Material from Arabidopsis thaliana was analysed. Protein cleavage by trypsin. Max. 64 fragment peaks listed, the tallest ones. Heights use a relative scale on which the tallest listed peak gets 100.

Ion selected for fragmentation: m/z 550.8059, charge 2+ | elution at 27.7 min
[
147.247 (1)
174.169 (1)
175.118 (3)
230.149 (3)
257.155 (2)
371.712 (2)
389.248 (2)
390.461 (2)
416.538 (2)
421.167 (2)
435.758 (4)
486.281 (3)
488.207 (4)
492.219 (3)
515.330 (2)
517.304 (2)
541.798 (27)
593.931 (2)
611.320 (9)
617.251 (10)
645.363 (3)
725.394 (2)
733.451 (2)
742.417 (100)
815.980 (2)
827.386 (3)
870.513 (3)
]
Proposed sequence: ETKPQQLTR
Conf.: 99%
Molecular formula: C46H81N15O16
Mass error: -1.2 ppm
Share of listed intensity explained: 76%
Backbone bonds with an ion: 7 of 8
Observed mass: 1099.597 Da
Explained peaks: 175.12 y1, 389.25 y3, 517.30 y4, 645.36 y5, 742.42 y6, 371.71 y6 2+, 870.51 y7, 435.76 y7 2+, 486.28 y8 2+, 725.39 y6-NH3, 541.80 p-H2O 2+, 230.15 TK internal